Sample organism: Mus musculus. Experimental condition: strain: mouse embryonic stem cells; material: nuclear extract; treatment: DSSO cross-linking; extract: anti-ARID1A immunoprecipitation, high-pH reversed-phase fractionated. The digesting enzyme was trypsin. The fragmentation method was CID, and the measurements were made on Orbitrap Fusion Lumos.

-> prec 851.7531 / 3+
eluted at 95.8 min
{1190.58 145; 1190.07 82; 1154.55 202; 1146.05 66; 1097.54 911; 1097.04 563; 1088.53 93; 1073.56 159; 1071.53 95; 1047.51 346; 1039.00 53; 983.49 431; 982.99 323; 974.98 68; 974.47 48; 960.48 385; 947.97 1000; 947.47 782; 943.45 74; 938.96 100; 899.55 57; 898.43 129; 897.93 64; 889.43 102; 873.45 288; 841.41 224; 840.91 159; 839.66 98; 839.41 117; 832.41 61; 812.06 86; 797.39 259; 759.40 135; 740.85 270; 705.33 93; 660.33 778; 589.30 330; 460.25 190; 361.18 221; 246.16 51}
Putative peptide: AAFAHFPELYDFALSNVAEVDAR, probability 99%
Modifications: none
Error: +1.5 ppm
Explained intensity: 95%
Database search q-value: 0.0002
Protein's organism: Mus musculus
Fragment ions: 246.16: y2, 361.18: b4, 460.25: y4, 589.30: y5, 660.33: y6, 705.33: b12 2+, 740.85: b13 2+, 759.40: y7, 797.39: b14 2+, 840.91: b15 2+, 841.41: b15 2+ iso1, 873.45: y8, 889.43: b16-NH3 2+, 897.93: b16 2+, 898.43: b16 2+ iso1, 938.96: b17-NH3 2+, 943.45: y9-NH3, 947.47: b17 2+, 947.97: b17 2+ iso1, 960.48: y9, 974.47: b18-NH3 2+, 974.98: b18-NH3 2+ iso1, 982.99: b18 2+, 983.49: b18 2+ iso1, 1039.00: b19-NH3 2+, 1047.51: b19 2+, 1073.56: y10, 1088.53: b20-NH3 2+, 1097.04: b20 2+, 1097.54: b20 2+ iso1, 1146.05: b21-NH3 2+, 1154.55: b21 2+, 1190.07: b22 2+, 1190.58: b22 2+ iso1